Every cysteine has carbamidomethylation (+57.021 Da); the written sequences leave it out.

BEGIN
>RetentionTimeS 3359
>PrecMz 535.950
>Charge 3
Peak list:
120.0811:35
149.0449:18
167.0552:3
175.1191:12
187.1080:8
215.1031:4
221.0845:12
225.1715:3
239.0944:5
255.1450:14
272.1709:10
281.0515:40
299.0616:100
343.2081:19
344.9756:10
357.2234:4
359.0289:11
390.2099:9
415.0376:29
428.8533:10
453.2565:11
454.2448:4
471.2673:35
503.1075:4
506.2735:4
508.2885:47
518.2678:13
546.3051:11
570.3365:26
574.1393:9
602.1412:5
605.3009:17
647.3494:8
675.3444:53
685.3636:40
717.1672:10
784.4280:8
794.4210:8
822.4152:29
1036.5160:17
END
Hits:
* RIFEEFVDVQAPR, confident
Matched intensity: 49% | Protein match: Regulator of G-protein signaling 8 (RGS8, P57771) | Protein positions: 107-119 | Organism: Homo sapiens | Neutral mass: 1604.828 Da
Explained peaks: 175.1191 -> y1, 272.1709 -> y2, 343.2081 -> y3, 471.2673 -> y4, 570.3365 -> y5, 685.3636 -> y6, 784.4280 -> y7, 546.3051 -> b4, 675.3444 -> b5, 822.4152 -> b6, 1036.5160 -> b8, 255.1450 -> y2-NH3, 453.2565 -> y4-H2O, 454.2448 -> y4-NH3, 647.3494 -> a5, 794.4210 -> a6, 187.1080 -> VD-CO internal, 215.1031 -> VD internal, 120.0811 -> imm(F)

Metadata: The sample comes from Homo sapiens. Fragmentation mode: HCD.